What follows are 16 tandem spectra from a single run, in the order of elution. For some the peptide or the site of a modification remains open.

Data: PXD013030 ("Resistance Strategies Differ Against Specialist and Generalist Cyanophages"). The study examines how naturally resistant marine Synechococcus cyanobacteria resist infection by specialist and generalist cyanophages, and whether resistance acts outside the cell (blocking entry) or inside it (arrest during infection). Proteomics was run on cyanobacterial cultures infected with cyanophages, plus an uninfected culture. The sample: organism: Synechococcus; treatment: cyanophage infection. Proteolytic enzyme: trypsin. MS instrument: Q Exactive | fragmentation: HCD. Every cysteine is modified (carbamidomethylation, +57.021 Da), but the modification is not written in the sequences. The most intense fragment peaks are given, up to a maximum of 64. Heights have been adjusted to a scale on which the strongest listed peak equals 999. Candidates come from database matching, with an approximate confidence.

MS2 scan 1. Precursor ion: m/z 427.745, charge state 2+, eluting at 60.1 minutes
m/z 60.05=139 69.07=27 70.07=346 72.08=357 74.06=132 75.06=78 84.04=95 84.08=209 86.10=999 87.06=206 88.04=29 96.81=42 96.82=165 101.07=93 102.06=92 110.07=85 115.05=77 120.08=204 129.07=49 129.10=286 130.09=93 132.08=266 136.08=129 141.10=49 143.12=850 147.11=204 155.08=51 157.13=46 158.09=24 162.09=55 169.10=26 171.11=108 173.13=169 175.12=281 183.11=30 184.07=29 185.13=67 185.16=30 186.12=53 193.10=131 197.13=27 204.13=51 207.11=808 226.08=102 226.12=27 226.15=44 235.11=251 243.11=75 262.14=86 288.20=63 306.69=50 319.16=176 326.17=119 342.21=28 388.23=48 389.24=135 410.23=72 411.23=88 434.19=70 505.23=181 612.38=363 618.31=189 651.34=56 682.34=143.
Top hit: NQPNLIR - 70%; something else - 30%
Labelled peaks:
- 70.07: imm(P)
- 84.04: imm(Q-NH3)
- 86.10: imm(L/I)
- 87.06: a(1)
- 101.07: imm(Q)
- 158.09: y(1)-NH3
- 175.12: y(1)
- 226.08: b(2)-NH3
- 243.11: b(2)
- 288.20: y(2)
- 306.69: y(5) 2+
- 612.38: y(5)

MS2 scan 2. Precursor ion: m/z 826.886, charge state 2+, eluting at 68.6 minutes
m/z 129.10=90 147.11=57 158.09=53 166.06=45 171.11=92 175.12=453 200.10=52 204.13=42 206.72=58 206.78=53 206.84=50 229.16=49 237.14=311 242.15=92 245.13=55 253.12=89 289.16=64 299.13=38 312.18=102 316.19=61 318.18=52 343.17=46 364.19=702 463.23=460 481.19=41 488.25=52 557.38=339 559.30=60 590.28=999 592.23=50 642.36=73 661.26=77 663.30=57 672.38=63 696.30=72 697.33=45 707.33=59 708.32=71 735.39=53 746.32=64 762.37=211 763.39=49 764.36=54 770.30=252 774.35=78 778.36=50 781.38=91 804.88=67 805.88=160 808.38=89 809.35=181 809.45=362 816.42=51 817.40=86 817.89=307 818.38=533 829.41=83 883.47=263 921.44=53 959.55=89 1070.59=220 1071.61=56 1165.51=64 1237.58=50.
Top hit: (-17.03)-QCGGGGGGRPNLAQAGGR - 90%
Formula: C64H105N27O23S
Labelled peaks:
- 158.09: y(1)-NH3
- 175.12: y(1)
- 289.16: y(3)
- 343.17: y(4)-NH3
- 488.25: y(5)
- 559.30: y(6)
- 672.38: y(7)
- 770.30: b(9)
- 817.89: p-H2O 2+
- 818.38: p-NH3 2+
- 883.47: y(9)
- 1165.51: b(13)

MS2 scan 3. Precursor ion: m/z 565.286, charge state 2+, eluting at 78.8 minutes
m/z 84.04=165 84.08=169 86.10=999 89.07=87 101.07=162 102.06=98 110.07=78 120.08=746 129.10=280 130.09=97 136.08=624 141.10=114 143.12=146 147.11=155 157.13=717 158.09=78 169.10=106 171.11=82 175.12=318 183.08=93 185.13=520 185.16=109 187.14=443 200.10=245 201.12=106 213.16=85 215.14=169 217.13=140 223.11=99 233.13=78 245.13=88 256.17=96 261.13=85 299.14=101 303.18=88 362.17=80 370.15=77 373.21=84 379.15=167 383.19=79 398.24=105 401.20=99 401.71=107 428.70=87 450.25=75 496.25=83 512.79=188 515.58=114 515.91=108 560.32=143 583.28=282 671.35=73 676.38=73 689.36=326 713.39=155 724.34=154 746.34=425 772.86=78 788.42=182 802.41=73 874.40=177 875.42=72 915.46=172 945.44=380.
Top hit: AIAQYSYTGR - 99%
Formula: C50H76N14O16
Labelled peaks:
- 84.04: imm(Q-NH3)
- 86.10: imm(L/I)
- 101.07: imm(Q)
- 136.08: imm(Y)
- 157.13: a(2)
- 158.09: y(1)-NH3
- 175.12: y(1)
- 185.13: b(2)
- 256.17: b(3)
- 428.70: y(7)-H2O 2+
- 496.25: y(4)
- 583.28: y(5)
- 746.34: y(6)
- 874.40: y(7)
- 945.44: y(8)

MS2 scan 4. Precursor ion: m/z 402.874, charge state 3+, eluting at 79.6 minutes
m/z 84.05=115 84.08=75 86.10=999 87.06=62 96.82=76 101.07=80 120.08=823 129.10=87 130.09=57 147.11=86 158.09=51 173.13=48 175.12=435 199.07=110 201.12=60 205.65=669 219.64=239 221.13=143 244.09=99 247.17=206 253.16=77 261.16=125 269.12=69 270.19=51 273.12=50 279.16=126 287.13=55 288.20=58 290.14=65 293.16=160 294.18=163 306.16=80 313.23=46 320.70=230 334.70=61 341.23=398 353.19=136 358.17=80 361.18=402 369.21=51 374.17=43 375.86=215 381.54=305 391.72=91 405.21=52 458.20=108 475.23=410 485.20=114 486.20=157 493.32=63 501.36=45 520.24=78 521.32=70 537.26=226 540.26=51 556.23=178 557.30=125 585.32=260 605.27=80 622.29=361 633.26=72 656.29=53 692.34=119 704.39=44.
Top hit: LRAPM(+15.99)FNADR - 99%
Formula: C51H83N17O15S
Labelled peaks:
- 86.10: imm(L/I)
- 87.06: imm(N)
- 120.08: imm(F)
- 158.09: y(1)-NH3
- 175.12: y(1)
- 219.64: b(4) 2+
- 253.16: b(2)-NH3
- 270.19: b(2)
- 273.12: y(2)-NH3
- 290.14: y(2)
- 293.16: b(5) 2+
- 313.23: a(3)
- 341.23: b(3)
- 361.18: y(3)
- 381.54: p-CH4SO 3+
- 458.20: y(4)-NH3
- 475.23: y(4)
- 521.32: b(5)-CH4SO
- 585.32: b(5)
- 622.29: y(5)

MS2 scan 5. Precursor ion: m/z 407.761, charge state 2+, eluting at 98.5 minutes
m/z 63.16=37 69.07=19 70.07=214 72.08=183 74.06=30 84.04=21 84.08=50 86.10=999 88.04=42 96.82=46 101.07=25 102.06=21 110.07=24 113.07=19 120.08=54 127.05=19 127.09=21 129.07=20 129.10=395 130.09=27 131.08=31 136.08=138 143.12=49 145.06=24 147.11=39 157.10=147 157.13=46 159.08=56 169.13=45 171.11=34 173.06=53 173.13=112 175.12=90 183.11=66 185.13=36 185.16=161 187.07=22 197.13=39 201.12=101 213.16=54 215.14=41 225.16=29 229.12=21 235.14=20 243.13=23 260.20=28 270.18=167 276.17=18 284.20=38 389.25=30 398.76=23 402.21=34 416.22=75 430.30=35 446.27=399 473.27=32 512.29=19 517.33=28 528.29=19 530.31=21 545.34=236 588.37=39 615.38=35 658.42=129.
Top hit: GVLVGLTR - 99%
Formula: C36H67N11O10
Labelled peaks:
- 72.08: imm(V)
- 74.06: imm(T)
- 86.10: imm(L/I)
- 129.10: a(2)
- 143.12: int. GL-CO
- 157.10: b(2)
- 171.11: int. GL
- 175.12: y(1)
- 185.16: int. VL-CO
- 197.13: int. LT-H2O
- 213.16: int. VL
- 215.14: int. LT
- 270.18: b(3)
- 276.17: y(2)
- 389.25: y(3)
- 398.76: p-H2O 2+
- 446.27: y(4)
- 545.34: y(5)
- 658.42: y(6)

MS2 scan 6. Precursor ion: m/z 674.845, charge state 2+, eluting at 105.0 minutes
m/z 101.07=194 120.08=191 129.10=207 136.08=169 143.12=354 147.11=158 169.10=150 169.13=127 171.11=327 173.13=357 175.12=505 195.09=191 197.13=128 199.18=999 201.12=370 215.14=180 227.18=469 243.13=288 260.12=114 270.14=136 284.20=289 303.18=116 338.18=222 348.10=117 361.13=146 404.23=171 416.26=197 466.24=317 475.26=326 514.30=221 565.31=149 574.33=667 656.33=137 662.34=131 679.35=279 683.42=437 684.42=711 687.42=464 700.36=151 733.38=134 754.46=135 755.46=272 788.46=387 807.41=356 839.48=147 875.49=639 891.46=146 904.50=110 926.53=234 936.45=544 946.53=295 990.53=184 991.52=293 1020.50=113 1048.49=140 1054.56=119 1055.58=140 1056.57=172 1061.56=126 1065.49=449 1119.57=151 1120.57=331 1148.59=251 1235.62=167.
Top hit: GLLEEQNVQYR - 99%
Formula: C58H93N17O20
Labelled peaks:
- 101.07: imm(Q)
- 136.08: imm(Y)
- 143.12: a(2)
- 171.11: b(2)
- 175.12: y(1)
- 284.20: b(3)
- 338.18: y(2)
- 466.24: y(3)
- 565.31: y(4)
- 679.35: y(5)
- 807.41: y(6)
- 936.45: y(7)
- 1065.49: y(8)

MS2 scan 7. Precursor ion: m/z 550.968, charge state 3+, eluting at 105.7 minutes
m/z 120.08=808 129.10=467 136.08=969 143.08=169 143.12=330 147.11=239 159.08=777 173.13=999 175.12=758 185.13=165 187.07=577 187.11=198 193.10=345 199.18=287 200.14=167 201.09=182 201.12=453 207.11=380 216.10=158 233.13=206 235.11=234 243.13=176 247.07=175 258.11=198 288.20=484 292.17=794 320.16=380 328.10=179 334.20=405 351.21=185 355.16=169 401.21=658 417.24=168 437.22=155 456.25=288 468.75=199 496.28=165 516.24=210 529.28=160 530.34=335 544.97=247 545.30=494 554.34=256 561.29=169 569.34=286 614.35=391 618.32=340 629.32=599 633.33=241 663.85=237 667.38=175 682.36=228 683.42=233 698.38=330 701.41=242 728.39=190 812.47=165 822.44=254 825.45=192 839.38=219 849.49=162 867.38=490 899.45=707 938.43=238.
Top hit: RGELIEQGTHLELR - 99%
Formula: C70H119N23O23
Labelled peaks:
- 175.12: y(1)
- 288.20: y(2)
- 334.20: y(5) 2+
- 417.24: y(3)
- 456.25: b(4)
- 468.75: y(8)-NH3 2+
- 530.34: y(4)
- 544.97: p-H2O 3+
- 545.30: p-NH3 3+
- 561.29: b(10) 2+
- 569.34: b(5)
- 667.38: y(5)
- 682.36: b(12) 2+
- 698.38: b(6)
- 825.45: y(7)
Looks chimeric with: SLGNVLDPER, 2+, precursor 550.29. Ions: b(2) 201.12, y(3) 401.21, y(4) 516.24, y(5) 629.32, y(6) 728.39, y(8) 899.45

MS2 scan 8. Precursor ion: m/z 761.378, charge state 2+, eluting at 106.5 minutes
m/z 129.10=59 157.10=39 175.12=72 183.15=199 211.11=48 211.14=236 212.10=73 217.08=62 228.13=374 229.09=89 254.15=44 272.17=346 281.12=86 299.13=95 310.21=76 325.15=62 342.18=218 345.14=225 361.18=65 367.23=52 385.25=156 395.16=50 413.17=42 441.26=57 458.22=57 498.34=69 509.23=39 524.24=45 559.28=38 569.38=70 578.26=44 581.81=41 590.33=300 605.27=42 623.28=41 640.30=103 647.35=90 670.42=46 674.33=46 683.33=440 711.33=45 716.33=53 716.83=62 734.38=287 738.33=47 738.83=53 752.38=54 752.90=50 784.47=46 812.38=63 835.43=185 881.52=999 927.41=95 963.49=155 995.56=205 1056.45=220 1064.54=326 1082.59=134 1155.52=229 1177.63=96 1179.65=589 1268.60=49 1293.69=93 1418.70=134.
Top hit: TDQLTQTPLYGER - 99%
Formula: C65H104N18O24
Labelled peaks:
- 175.12: y(1)
- 217.08: b(2)
- 345.14: b(3)
- 361.18: y(3)
- 458.22: b(4)
- 734.38: y(6)
- 752.38: p-H2O 2+
- 835.43: y(7)
- 963.49: y(8)
- 1064.54: y(9)
- 1177.63: y(10)

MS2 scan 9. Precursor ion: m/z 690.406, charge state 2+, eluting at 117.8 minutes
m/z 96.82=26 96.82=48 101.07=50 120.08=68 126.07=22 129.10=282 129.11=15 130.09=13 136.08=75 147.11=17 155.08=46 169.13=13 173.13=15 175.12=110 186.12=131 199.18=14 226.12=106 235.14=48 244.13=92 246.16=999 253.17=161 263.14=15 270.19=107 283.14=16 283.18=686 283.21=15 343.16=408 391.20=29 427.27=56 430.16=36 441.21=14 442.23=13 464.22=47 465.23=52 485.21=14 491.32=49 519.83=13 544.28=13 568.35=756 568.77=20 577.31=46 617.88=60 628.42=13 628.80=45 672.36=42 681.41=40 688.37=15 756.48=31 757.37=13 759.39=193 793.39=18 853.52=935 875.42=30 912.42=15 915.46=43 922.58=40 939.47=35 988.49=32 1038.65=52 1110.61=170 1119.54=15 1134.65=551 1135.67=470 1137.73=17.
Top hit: IRPVLETLPDAR - 90%
Formula: C61H106N18O18
Labelled peaks:
- 175.12: y(1)
- 246.16: y(2)
- 253.17: b(2)-NH3
- 270.19: b(2)
- 441.21: y(4)-NH3
- 672.36: y(6)
- 1110.61: y(10)
- 1134.65: b(10)

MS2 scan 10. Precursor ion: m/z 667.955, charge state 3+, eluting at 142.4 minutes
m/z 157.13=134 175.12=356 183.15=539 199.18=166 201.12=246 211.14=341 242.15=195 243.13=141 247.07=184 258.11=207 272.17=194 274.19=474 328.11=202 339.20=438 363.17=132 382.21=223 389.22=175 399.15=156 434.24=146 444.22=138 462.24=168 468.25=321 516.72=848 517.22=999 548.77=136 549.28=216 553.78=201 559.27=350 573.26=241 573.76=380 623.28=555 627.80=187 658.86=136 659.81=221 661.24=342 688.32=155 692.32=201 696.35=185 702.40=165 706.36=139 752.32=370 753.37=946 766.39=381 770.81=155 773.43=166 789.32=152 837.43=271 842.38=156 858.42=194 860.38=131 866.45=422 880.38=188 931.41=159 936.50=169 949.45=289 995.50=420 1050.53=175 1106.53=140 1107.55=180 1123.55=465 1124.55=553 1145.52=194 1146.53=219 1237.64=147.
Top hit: VGSAFPDDAFDQESM(+15.99)DVR - 90%
Formula: C84H124N22O33S
Labelled peaks:
- 175.12: y(1)
- 274.19: y(2)
- 389.22: y(3)
- 434.24: a(5)
- 444.22: b(5)-H2O
- 462.24: b(5)
- 623.28: y(5)
- 688.32: y(6)-CH4SO
- 752.32: y(6)
- 770.81: y(13) 2+
- 842.38: b(9)-H2O
- 860.38: b(9)
- 880.38: y(7)
- 931.41: y(8)-CH4SO

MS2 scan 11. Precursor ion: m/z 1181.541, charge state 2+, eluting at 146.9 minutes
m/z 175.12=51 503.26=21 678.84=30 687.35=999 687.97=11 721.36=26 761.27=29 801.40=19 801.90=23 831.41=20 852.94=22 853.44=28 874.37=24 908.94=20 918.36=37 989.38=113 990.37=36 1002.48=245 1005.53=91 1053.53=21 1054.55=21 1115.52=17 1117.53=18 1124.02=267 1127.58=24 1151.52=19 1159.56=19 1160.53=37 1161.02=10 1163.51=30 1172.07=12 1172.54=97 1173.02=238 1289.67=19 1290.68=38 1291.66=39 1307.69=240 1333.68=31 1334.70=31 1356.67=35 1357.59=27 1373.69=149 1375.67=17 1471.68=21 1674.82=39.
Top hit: DGADSWEIDPVGDRQPSNFTR - 90%
Formula: C100H148N30O37
Labelled peaks:
- 175.12: y(1)
- 678.84: y(12)-NH3 2+
- 687.35: y(12) 2+
- 721.36: y(6)
- 761.27: b(7)
- 801.40: y(14) 2+
- 801.90: y(14) 2+ iso1
- 831.41: y(7)-H2O
- 989.38: b(9)
- 1002.48: y(17) 2+
- 1005.53: y(8)
- 1115.52: y(20)-NH3 2+
- 1124.02: y(20) 2+
- 1159.56: y(10)-H2O
- 1172.54: p-H2O 2+
- 1173.02: p-NH3 2+
- 1356.67: y(12)-NH3
- 1373.69: y(12)
- 1471.68: y(13)-NH3

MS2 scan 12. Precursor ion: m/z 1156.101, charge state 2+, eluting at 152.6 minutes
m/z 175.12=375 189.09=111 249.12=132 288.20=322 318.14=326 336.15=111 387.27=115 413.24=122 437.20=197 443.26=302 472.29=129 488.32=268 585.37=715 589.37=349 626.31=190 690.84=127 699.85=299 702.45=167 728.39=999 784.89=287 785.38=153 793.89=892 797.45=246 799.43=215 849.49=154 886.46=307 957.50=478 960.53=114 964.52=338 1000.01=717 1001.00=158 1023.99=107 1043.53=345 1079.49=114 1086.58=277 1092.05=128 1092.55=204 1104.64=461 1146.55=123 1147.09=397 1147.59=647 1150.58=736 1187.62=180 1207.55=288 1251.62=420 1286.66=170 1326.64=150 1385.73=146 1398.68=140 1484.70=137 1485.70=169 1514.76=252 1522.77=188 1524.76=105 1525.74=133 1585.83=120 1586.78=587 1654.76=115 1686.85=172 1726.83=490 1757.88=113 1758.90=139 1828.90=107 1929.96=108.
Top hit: KPSPPGEEQEQPPLPDLPSLR - 99%
Formula: C102H163N27O34
Labelled peaks:
- 175.12: y(1)
- 288.20: y(2)
- 472.29: y(4)
- 585.37: y(5)
- 797.45: y(7)
- 1000.01: y(18) 2+
- 1043.53: y(19) 2+
- 1079.49: b(10)
- 1092.05: y(20) 2+
- 1092.55: y(20) 2+ iso1
- 1104.64: y(10)
- 1147.09: p-H2O 2+
- 1147.59: p-NH3 2+
- 1207.55: b(11)
- 1514.76: b(14)
- 1726.83: b(16)

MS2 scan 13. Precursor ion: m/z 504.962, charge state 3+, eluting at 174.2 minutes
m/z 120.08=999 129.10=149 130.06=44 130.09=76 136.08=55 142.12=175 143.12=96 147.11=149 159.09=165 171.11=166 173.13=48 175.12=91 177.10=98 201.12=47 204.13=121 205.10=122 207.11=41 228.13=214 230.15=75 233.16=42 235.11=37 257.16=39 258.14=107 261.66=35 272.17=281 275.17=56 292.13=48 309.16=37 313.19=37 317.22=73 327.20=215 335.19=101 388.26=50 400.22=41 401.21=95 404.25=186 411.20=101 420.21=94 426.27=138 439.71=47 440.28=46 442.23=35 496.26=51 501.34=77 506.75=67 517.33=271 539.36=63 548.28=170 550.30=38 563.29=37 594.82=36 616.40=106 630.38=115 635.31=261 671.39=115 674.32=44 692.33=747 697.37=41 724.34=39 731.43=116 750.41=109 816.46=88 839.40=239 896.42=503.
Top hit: VQVVLNEDVLSLGK - 90%
Formula: C67H117N17O22
Labelled peaks:
- 129.10: y(1)-H2O
- 130.09: y(1)-NH3
- 147.11: y(1)
- 204.13: y(2)
- 228.13: b(2)
- 258.14: int. SLG
- 317.22: y(3)
- 327.20: b(3)
- 404.25: y(4)
- 426.27: b(4)
- 440.28: int. QVVL
- 517.33: y(5)
- 539.36: b(5)
- 616.40: y(6)
- 731.43: y(7)

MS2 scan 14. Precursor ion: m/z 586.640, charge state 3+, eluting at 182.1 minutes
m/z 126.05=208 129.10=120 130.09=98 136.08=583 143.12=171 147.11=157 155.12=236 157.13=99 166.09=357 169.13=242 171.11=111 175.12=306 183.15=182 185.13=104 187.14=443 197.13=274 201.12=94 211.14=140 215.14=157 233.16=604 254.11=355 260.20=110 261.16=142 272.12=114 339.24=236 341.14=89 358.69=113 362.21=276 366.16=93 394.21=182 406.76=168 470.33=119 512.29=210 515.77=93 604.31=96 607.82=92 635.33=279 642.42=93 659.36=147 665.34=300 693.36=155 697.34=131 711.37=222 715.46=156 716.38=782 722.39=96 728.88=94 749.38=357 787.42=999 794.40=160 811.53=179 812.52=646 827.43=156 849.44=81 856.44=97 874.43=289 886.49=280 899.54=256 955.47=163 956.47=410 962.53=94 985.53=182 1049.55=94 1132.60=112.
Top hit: LFPMHFGGDNPATLLK - 99%
Formula: C82H124N20O21S
Labelled peaks:
- 129.10: y(1)-H2O
- 130.09: y(1)-NH3
- 147.11: y(1)
- 187.14: y(3) 2+
- 233.16: a(2)
- 260.20: y(2)
- 261.16: b(2)
- 635.33: y(12) 2+
- 642.42: y(6)
- 749.38: y(14) 2+
- 985.53: y(10)
- 1132.60: y(11)

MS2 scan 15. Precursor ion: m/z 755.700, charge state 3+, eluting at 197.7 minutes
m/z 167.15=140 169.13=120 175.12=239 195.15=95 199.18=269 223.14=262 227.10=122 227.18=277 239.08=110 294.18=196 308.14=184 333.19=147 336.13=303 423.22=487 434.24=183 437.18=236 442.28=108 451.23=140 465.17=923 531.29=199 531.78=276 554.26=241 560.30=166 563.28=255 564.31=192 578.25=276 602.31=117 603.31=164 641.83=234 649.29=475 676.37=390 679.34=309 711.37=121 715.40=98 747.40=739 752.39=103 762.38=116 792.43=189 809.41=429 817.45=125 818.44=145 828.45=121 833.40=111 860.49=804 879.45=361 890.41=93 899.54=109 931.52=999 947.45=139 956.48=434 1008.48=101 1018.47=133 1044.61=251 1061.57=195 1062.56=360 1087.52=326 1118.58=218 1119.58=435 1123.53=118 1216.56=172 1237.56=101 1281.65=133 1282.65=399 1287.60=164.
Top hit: LGGSEVSVEGLNDESLDLFER - 90%
Formula: C96H153N25O38
Labelled peaks:
- 175.12: y(1)
- 451.23: y(3)
- 564.31: y(4)
- 679.34: y(5)
- 711.37: b(8)-H2O
- 792.43: y(6)
- 879.45: y(7)
- 1008.48: y(8)
- 1123.53: y(9)
- 1237.56: y(10)

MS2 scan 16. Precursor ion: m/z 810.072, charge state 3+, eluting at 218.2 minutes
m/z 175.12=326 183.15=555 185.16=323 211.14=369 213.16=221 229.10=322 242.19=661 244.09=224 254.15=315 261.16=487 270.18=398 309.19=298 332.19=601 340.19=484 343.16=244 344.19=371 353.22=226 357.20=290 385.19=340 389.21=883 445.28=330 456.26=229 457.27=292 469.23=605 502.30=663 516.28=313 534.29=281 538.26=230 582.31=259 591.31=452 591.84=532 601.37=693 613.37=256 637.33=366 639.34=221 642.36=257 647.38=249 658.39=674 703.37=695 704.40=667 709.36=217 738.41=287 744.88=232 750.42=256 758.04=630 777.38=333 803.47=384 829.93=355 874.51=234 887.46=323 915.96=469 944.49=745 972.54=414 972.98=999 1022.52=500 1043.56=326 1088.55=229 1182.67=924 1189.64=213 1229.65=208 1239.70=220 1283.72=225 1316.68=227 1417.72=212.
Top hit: VGPMVNGDGLATSWVGHIVFTDR - 99%
Formula: C108H166N30O32S
Labelled peaks:
- 175.12: y(1)
- 254.15: b(3)
- 343.16: int. GDGL
- 357.20: a(4)
- 385.19: b(4)
- 538.26: y(4)
- 637.33: y(5)
- 709.36: y(12) 2+
- 744.88: y(13) 2+
- 750.42: y(6)
- 758.04: y(21) 3+
- 829.93: y(15) 2+
- 887.46: y(7)
- 915.96: y(17) 2+
- 944.49: y(8)
- 972.98: y(18) 2+
- 1022.52: y(19) 2+
- 1043.56: y(9)
- 1229.65: y(10)
- 1316.68: y(11)
- 1417.72: y(12)